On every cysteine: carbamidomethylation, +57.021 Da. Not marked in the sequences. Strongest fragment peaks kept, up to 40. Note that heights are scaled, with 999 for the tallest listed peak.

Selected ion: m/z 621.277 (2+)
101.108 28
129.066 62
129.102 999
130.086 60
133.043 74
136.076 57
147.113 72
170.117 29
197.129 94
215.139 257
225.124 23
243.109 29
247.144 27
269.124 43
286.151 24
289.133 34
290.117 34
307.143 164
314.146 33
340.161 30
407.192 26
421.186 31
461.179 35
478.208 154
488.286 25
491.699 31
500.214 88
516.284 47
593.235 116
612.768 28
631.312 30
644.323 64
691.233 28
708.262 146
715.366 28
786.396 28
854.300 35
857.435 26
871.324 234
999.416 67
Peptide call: EIKYDDGNCK (high, 99%)
PTMs: only the fixed ones | Calculated mass: 1240.5394 Da | Matched intensity: 84% | Cleavage: one end was not made by the enzyme | Stretches of unproven order: E1-I2
Peak annotations: Imm-K 101.108, y1-H2O+ 129.102, y1-NH3+ 130.086, Imm-C(cam) 133.043, Imm-Y 136.076, y1+ 147.113, a2+ 215.139, b2-H2O+ 225.124, y2-H2O+ 289.133, y2-NH3+ 290.117, y2+ 307.143, internal KYD 407.192, y3+ 421.186, y4-NH3+ 461.179, y4+ 478.208, y8-NH3++ 491.699, y8++ 500.214, b4-H2O+ 516.284, y5+ 593.235, prec-NH3++ 612.768, b5-H2O+ 631.312, y6-NH3+ 691.233, y6+ 708.262, y7-NH3+ 854.300, y7+ 871.324, y8+ 999.416

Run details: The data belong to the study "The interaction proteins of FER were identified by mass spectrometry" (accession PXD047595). Organism of origin: Arabidopsis thaliana. Immunoprecipitation-mass spectrometry was used to identify proteins interacting with the receptor-like kinase FERONIA in Arabidopsis, using FER-GFP transgenic plants. A control pull-down was compared with FER-GFP pull-downs at 0 h and 6 h. Bead-bound IP proteins denatured in GdmCl, filter-aided (10 kDa) trypsin digestion, C18 StageTip desalting; nano-LC C18 90 min gradient on Q Exactive Plus, top-20 DDA HCD. Digestion: trypsin. Fragmentation was carried out by HCD, with Q Exactive Plus as the instrument.